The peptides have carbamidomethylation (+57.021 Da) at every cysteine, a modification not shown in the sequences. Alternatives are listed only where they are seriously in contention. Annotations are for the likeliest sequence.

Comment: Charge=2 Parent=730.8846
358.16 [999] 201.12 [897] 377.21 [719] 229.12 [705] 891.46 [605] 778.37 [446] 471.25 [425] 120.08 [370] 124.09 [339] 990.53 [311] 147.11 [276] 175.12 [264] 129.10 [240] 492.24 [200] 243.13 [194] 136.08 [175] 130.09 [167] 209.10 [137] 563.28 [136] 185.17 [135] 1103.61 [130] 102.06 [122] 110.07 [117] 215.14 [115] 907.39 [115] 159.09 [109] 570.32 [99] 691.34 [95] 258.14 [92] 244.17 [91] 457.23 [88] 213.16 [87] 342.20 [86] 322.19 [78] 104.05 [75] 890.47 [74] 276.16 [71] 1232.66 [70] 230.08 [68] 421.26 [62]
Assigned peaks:
175.12: y1 +R
377.21: y3 +TT
492.24: y4 +N(deam)
563.28: y5 +A
691.34: y6 +Q
778.37: y7 +S
891.46: y8 +I
990.53: y9 +V
1103.61: y10 +L
1232.66: y11 +E
229.12: b2 +DI
358.16: b3 +E
471.25: b4 +L
570.32: b5 +V
201.12: a2
185.17: LV-CO internal
213.16: LV internal
215.14: IE-CO internal
243.13: IE internal
342.20: ELV internal
102.06: imm E
Sequence: DIELVISQAN(deam)TTR 0.99
Modifications: deamidation on N10
Molecular formula: C61H105N17O24
Calculated mass: 1459.7518 Da
Matched intensity: 71%
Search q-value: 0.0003
From protein: Nascent polypeptide-associated complex subunit alpha (icd-2, Q86S66)
Location: 160-172
Taxon: Caenorhabditis elegans
Neutral mass: 1459.755 Da
Residues whose order the peaks leave open: D1-I2

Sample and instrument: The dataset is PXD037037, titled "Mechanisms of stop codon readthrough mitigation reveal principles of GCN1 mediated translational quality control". The study's record names Caenorhabditis elegans and Homo sapiens. Peptides were generated by digestion with trypsin. Fragment spectra were generated by HCD and measured on Q Exactive HF.